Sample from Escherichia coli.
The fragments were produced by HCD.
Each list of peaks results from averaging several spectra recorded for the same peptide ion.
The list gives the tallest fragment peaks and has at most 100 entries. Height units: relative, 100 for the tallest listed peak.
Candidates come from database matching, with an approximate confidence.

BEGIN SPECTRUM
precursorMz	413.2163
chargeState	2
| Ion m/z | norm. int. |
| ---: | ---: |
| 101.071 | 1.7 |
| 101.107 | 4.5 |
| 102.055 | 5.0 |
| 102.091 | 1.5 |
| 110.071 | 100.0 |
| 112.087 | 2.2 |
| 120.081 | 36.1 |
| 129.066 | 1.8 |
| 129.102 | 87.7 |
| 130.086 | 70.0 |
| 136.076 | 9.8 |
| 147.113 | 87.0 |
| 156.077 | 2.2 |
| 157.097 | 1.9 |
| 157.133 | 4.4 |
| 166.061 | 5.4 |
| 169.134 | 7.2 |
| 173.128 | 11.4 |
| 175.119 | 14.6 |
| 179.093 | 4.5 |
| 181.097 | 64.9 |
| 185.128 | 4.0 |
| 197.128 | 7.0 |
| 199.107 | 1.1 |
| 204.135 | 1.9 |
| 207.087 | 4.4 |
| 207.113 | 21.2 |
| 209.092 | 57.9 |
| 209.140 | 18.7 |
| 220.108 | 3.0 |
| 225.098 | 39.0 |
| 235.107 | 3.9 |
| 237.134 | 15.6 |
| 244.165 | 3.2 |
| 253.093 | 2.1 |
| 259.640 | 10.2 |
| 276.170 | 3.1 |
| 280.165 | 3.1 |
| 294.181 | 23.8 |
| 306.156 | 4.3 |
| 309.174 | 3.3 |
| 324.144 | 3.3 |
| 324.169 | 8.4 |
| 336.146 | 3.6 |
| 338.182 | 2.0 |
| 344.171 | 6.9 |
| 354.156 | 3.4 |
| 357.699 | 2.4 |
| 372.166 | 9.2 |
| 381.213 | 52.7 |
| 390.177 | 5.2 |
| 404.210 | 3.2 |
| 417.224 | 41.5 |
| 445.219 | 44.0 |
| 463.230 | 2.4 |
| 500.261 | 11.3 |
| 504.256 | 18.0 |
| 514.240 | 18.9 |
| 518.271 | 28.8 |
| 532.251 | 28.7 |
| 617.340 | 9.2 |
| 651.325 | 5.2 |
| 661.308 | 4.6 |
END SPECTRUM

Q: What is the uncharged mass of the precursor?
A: By the relation M = (m/z − 1.00728) × 2, M is 824.418 Da.

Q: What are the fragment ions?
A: 147.113 y1 +K, 294.181 y2 +F, 381.213 y3 +S, 518.271 y4 +H, 259.640 y4^2+, 617.340 y5 +V, 309.174 y5^2+, 357.699 y6^2+ +P, 209.092 b2 +Q[Gln->pyro-Glu]P, 445.219 b4 +VH, 532.251 b5 +S, 129.102 y1-H2O, 130.086 y1-NH3, 276.170 y2-H2O, 500.261 y4-H2O, 514.240 b5-H2O, 661.308 b6-H2O, 181.097 a2, 280.165 a3, 417.224 a4, 504.256 a5, 404.210 precursor-H2O^2+, 169.134 internal PV-CO, 197.128 internal PV, 207.087 internal HS-H2O, 207.113 internal SF-CO, 209.140 internal VH-CO, 225.098 internal HS, 235.107 internal SF, 237.134 internal VH, 306.156 internal VHS-H2O, 324.169 internal VHS, 354.156 internal HSF-H2O, 372.166 internal HSF, 101.107 imm(K), 110.071 imm(H), 120.081 imm(F)

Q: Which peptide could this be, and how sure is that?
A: Q[Gln->pyro-Glu]PVHSFK
Match probability: 99%

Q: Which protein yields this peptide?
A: L-threonine dehydratase biosynthetic IlvA (ilvA, P04968), residues 56 to 62.

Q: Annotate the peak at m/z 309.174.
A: The ion observed at m/z 309.174 is y5^2+. It represents the last 5 residues (VHSFK), charge 2+.

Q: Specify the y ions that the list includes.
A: y1, y2, y3, y4, y5 and y6.

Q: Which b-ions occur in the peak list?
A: b2, b4 and b5.